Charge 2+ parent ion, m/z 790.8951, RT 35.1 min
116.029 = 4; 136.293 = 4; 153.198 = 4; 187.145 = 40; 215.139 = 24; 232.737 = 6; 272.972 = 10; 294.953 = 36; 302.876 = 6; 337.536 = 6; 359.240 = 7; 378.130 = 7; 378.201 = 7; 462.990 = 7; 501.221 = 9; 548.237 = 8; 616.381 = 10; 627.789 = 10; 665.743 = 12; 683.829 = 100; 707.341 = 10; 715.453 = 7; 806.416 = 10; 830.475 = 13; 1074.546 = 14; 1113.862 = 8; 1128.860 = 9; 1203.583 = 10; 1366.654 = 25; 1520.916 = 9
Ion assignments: 359.240 is y_3; 616.381 is y_5; 715.453 is y_6; 830.475 is y_7; 1074.546 is y_9; 1203.583 is y_10; 1366.654 is y_11; 683.829 is y_11^2+; 215.139 is b_2; 378.201 is b_3; 187.145 is a_2
Peptide matches:
#1 TIYEDEDVKEAIR (almost certain)
Chemical formula: C68H109N17O26
Monoisotopic mass: 1579.7730 Da
Bonds covered: 7 of 12
From protein: Cytochrome b-c1 complex subunit 7 (UQCRB, P14927)
Location: 37-49
Measured neutral mass: 1579.776 Da
Residues whose order the peaks leave open: T1-I2, D5-E6, K9-E10, A11-R13

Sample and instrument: The sample comes from Homo sapiens. MS2 fragmentation method: HCD.